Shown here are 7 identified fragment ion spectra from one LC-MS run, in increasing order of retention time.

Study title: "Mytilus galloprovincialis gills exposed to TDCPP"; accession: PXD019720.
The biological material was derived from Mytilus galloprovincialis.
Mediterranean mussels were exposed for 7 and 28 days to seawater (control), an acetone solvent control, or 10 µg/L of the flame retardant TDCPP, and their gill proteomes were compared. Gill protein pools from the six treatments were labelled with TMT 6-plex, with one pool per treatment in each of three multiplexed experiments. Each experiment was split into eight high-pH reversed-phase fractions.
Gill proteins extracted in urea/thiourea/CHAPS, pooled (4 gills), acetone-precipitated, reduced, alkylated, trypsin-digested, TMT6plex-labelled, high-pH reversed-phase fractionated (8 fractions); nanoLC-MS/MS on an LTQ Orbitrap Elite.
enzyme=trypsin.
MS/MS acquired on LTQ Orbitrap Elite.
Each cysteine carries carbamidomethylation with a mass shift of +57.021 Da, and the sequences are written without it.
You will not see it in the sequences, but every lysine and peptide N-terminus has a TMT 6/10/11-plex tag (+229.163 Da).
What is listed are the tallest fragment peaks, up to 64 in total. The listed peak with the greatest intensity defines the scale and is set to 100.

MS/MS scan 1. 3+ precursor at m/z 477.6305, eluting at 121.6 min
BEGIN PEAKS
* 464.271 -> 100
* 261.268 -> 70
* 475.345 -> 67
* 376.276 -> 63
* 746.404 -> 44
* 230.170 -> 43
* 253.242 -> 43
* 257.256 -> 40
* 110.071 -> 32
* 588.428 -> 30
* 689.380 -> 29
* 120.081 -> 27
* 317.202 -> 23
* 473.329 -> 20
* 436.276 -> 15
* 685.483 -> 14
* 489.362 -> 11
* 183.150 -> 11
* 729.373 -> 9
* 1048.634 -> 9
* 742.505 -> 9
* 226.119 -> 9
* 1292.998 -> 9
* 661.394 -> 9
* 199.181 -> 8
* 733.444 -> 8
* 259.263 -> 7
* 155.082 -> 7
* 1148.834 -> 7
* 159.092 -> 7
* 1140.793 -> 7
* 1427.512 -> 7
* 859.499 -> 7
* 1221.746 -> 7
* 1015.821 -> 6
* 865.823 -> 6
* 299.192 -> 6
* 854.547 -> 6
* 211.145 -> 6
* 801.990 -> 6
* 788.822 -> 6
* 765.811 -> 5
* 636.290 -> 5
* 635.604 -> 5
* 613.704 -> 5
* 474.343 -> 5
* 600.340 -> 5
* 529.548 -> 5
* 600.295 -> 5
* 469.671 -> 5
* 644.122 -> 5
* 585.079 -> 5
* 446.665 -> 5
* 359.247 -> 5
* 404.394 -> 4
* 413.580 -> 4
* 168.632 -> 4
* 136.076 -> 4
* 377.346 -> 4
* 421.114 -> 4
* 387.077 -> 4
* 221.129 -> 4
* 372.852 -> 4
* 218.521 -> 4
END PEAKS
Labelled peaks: 376.276: y(1)+ +K, 475.345: y(2)+ +V, 588.428: y(3)+ +L, 685.483: y(4)+ +P, 742.505: y(5)+ +G, 317.202: b(1)+ +S, 464.271: b(2)+ +F, 689.380: b(4)+ +PQ, 746.404: b(5)+ +G, 359.247: y(1)-NH3+, 729.373: b(5)-NH3+, 436.276: a(2)+, 155.082: int GP, 183.150: int PL-CO, 211.145: int PL, 226.119: int PQ, 120.081: imm. F, 230.170: whole tag
Candidates: {"SFPQGPLVK": "99%"}
Mods: only the fixed ones
Mass error: -0.1 ppm
From protein: UTP--glucose-1-phosphate uridylyltransferase (MGAL_10B071031, A0A8B6ET33)

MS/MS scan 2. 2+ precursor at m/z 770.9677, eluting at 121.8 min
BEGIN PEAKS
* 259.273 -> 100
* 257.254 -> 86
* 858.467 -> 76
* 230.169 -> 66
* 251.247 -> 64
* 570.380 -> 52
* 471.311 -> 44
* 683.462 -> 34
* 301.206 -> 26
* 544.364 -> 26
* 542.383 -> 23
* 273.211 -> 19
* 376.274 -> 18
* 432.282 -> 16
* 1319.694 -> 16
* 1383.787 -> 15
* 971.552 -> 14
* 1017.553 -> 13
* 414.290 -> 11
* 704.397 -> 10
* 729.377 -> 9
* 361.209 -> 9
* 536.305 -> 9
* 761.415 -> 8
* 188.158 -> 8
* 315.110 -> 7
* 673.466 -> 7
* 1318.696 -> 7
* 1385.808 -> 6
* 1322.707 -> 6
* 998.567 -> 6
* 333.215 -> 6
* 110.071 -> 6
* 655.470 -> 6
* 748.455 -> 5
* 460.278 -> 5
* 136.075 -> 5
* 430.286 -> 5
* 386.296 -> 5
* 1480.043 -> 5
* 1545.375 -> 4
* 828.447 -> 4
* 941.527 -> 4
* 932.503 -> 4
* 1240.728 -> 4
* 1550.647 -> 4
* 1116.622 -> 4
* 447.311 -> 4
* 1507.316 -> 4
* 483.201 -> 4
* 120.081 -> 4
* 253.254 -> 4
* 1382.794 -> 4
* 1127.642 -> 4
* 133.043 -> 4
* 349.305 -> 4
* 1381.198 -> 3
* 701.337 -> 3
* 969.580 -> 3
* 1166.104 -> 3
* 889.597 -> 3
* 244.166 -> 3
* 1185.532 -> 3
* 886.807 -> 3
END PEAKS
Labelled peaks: 376.274: y(1)+ +K, 447.311: y(2)+ +A, 544.364: y(3)+ +P, 704.397: y(4)+ +C, 761.415: y(5)+ +G, 858.467: y(6)+ +P, 971.552: y(7)+ +L, 1127.642: y(9)+ +GV, 1240.728: y(10)+ +L, 301.206: b(1)+ +A, 414.290: b(2)+ +L, 471.311: b(3)+ +G, 570.380: b(4)+ +V, 683.462: b(5)+ +L, 430.286: y(2)-NH3+, 273.211: a(1)+, 386.296: a(2)+, 542.383: a(4)+, 655.470: a(5)+, 315.110: int PGC, 483.201: int PGCPA, 133.043: imm. C(cam), 230.169: whole tag
Candidates: {"ALGVLPGCPAK": "99%"}
Mods: only the fixed ones
Mass error: -0.3 ppm
From protein: Laminin, alpha 3/5 (MGAL_10B077704, A0A8B6G9Q8)

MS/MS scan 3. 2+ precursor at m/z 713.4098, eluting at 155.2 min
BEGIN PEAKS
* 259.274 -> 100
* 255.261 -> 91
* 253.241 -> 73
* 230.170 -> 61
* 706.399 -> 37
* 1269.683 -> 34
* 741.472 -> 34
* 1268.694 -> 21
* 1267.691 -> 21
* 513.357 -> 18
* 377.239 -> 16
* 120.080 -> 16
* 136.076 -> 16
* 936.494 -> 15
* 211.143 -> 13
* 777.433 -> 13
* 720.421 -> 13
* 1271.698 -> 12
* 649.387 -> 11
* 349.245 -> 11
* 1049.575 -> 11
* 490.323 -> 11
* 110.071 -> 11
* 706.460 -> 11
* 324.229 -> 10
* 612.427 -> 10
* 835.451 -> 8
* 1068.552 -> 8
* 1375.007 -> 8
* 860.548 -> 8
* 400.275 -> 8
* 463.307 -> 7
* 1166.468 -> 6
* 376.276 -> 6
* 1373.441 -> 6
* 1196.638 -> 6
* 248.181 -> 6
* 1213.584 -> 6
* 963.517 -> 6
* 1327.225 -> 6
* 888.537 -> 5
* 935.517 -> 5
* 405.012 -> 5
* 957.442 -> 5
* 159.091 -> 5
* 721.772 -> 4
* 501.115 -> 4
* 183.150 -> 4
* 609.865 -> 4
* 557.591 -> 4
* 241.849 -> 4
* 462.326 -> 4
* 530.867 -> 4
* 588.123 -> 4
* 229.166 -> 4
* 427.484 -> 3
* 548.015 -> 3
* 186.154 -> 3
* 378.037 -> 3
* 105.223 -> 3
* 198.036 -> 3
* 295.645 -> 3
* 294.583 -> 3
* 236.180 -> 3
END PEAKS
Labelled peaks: 376.276: y(1)+ +K, 463.307: y(2)+ +S, 649.387: y(3)+ +W, 720.421: y(4)+ +A, 835.451: y(5)+ +D, 936.494: y(6)+ +T, 1049.575: y(7)+ +L, 377.239: b(1)+ +F, 490.323: b(2)+ +L, 706.399: b(4)+ +TD, 777.433: b(5)+ +A, 963.517: b(6)+ +W, 349.245: a(1)+, 462.326: a(2)+, 935.517: a(6)+, 120.080: imm. F, 159.091: imm. W, 230.170: whole tag
Candidates: {"FLTDAWSK": "99%"}
Mods: only the fixed ones
Mass error: -1.3 ppm
From protein: C-type lectin domain-containing protein (MGAL_10B069131, A0A8B6EJ95)

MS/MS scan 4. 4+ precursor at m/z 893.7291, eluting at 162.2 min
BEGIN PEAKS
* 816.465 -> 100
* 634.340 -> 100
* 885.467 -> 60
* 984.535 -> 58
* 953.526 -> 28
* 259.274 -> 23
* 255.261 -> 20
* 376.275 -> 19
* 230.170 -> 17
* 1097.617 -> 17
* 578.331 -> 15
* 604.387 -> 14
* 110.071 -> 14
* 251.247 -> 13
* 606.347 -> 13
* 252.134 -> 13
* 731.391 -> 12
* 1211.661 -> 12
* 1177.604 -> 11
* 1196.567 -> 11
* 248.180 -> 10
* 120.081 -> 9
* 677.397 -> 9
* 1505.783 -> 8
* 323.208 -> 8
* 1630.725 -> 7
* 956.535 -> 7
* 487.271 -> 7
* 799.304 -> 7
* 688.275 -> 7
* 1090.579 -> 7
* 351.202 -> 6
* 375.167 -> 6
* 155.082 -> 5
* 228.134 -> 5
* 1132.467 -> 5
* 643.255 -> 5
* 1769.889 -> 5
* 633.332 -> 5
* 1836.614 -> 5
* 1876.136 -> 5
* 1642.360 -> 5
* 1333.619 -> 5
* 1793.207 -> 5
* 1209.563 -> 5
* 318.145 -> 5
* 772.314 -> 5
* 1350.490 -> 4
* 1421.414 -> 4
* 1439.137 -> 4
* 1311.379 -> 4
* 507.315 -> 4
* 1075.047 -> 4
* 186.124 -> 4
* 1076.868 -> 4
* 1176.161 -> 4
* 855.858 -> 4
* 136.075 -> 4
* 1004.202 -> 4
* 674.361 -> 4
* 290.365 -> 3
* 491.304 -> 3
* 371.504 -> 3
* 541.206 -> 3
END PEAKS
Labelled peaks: 376.275: y(1)+ +K, 491.304: y(2)+ +D, 604.387: y(3)+ +I, 816.465: y(5)+ +PD, 953.526: y(6)+ +H, 1090.579: y(7)+ +H, 1177.604: y(8)+ +S, 1505.783: y(12)+, 1075.047: y(19)++, 487.271: b(3)+ +EAG, 634.340: b(4)+ +F, 731.391: b(5)+ +P, 885.467: b(7)+ +PG, 984.535: b(8)+ +V, 1097.617: b(9)+ +L, 1211.661: b(10)+ +N, 351.202: y(4)-H2O++, 606.347: a(4)+, 956.535: a(8)+, 155.082: int PG, 228.134: int LN, 252.134: int PPG, 318.145: int PGY, 375.167: int PGYG, 578.331: int PPGVLN, 110.071: imm. H, 120.081: imm. F, 136.075: imm. Y, 230.170: whole tag
Candidates: {"EAGFPPGVLNVIPGYGPTAGSAISHHPDIDK": "99%"}
Mods: only the fixed ones
Mass error: -0.1 ppm

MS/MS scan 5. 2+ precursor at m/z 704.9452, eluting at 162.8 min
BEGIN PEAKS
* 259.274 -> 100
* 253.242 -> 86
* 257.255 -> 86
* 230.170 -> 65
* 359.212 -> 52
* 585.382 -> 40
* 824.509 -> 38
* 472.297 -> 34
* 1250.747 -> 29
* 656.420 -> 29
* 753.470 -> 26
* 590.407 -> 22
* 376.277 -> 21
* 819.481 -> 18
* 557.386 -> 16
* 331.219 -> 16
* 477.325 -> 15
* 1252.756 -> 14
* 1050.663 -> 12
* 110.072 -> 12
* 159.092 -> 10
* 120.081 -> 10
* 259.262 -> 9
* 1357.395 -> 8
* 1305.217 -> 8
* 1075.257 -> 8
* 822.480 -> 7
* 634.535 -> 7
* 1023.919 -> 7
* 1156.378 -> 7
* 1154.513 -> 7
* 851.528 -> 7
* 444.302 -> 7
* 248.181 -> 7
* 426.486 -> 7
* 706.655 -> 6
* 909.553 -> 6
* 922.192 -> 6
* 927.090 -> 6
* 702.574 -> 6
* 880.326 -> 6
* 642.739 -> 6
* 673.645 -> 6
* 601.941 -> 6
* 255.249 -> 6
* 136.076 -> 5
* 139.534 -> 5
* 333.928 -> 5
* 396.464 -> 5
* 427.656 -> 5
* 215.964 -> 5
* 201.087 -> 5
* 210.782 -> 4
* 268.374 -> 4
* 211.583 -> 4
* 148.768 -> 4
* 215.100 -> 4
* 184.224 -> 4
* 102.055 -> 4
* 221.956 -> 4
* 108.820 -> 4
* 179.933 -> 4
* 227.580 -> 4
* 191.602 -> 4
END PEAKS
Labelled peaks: 376.277: y(1)+ +K, 477.325: y(2)+ +T, 590.407: y(3)+ +L, 753.470: y(4)+ +Y, 824.509: y(5)+ +A, 1050.663: y(7)+ +LI, 359.212: b(1)+ +E, 472.297: b(2)+ +L, 585.382: b(3)+ +I, 656.420: b(4)+ +A, 819.481: b(5)+ +Y, 331.219: a(1)+, 444.302: a(2)+, 557.386: a(3)+, 102.055: imm. E, 136.076: imm. Y, 230.170: whole tag
Candidates: {"ELIAYLTK": "99%"}
Mods: only the fixed ones
Mass error: +1.1 ppm
From protein: Transglutaminase-like domain-containing protein (MGAL_10B060669, A0A8B6EUR9)

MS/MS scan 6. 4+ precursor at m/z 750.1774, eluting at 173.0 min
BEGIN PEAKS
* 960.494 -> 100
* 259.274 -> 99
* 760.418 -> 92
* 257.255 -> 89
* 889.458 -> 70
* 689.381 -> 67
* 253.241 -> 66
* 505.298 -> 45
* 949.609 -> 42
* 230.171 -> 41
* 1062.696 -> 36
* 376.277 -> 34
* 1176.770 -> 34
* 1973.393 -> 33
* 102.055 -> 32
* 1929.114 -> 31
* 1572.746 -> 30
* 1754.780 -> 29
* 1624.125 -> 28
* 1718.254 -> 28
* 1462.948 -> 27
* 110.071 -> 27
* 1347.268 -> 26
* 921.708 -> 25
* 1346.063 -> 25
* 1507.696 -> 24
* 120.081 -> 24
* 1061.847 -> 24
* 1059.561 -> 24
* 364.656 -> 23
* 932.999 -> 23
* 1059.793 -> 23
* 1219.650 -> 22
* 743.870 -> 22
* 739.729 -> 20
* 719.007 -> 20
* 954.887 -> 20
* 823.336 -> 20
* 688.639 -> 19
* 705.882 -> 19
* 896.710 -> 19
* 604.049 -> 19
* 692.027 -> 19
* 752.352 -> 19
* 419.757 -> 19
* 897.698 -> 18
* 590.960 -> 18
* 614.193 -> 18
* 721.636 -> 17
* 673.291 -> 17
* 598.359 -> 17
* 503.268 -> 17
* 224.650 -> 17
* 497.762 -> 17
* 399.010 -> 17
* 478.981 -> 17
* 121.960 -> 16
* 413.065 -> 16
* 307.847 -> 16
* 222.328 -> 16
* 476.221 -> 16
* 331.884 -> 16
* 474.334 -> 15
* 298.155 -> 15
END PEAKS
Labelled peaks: 376.277: y(1)+ +K, 949.609: y(4)+ +SEK, 1062.696: y(5)+ +L, 505.298: b(3)+ +GFA, 689.381: b(5)+ +PS, 760.418: b(6)+ +A, 889.458: b(7)+ +E, 960.494: b(8)+ +A, 1059.561: b(9)+ +V, 1347.268: y(23)-H2O++, 102.055: imm. E, 120.081: imm. F, 230.171: whole tag
Candidates: {"GFAPSAEAVAATSAGGFTILSEKK": "90%"}
Mods: only the fixed ones
Mass error: +0.5 ppm

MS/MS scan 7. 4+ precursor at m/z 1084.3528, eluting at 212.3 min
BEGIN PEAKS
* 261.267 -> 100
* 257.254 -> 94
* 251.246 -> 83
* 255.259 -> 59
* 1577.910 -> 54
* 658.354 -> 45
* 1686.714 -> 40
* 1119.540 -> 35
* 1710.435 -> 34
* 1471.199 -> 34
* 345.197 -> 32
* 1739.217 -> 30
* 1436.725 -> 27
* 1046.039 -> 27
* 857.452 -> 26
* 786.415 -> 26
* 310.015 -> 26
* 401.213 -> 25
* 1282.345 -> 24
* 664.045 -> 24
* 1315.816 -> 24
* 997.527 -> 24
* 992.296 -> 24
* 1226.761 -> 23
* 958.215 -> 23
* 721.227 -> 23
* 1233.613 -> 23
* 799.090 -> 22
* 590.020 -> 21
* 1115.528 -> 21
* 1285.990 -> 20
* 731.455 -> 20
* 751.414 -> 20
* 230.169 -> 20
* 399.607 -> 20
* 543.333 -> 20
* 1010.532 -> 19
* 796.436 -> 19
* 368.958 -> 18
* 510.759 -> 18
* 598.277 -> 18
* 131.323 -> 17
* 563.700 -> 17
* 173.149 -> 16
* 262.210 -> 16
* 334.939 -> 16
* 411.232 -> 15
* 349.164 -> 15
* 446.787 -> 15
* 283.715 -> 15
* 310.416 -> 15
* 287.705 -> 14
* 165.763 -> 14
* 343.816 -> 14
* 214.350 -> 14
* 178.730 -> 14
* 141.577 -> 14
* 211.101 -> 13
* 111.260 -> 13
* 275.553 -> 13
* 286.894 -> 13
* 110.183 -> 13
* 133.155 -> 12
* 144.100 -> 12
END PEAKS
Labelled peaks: 1315.816: y(9)+, 1577.910: y(11)+ +FD, 345.197: b(1)+ +D, 543.333: b(3)+ +VV, 658.354: b(4)+ +D, 786.415: b(5)+ +Q, 857.452: b(6)+ +A, 1119.540: b(8)+ +FD, 230.169: whole tag
Candidates: {"DVVDQAFDALDKDHSGKLDFDEFLIALRPK": "90%"}
Mods: only the fixed ones
Mass error: +1.2 ppm
From protein: EF-hand domain-containing protein (AM593_08310, A0A3R5Q145)